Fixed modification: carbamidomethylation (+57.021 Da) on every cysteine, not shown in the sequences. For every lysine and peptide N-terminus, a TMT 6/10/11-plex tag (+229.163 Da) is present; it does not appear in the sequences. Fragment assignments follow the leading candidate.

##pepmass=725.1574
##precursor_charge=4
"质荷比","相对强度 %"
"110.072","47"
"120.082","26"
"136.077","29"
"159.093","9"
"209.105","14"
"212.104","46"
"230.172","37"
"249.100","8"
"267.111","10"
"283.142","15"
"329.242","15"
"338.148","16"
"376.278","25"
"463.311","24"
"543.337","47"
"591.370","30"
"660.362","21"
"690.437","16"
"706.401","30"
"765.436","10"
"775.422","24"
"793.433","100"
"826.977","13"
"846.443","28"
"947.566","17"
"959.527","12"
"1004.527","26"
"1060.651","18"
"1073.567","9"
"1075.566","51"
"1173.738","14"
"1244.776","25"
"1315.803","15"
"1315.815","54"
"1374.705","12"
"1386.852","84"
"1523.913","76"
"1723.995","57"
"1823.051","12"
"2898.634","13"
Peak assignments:
b5 793.433
y11 1386.852
y12 1523.913
y14 1723.995
b8 1075.566
b3 543.337
Imm-H 110.072
int PN 212.104
cleaved tag 230.172
b4 706.401
Imm-Y 136.077
b7 1004.527
y9 1244.776
y1 376.278
b5-H2O 775.422
y7 1060.651
y6 947.566
int AEH 338.148
y10 1315.803
int PNA 283.142
b1 329.242
y8 1173.738
int HA 209.105
y13++ 826.977
y15 1823.051
b11 1374.705
a5 765.436
int EH 267.111
int EH-H2O 249.100
Assignment: VVDYSPNAVAEHAAALLMAVNRK - 0.99
Modified residues: only the fixed ones; Precursor mass error: +0.2 ppm; Intensity explained: 79%; Bond coverage: 16 of 22; Protein match: 2-hydroxyacid dehydrogenase (ldhA2, Q0KB10); Taxon: Cupriavidus necator; Neutral mass: 2896.600 Da

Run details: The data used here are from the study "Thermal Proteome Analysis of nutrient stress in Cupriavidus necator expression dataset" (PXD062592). The sample was obtained from Cupriavidus necator H16. Recorded for this sample: strain: H16; material: cells. The digestion used trypsin. The peptides were measured on Q Exactive. Fragment m/z values are singly charged equivalents where a charge could be assigned, and as recorded otherwise.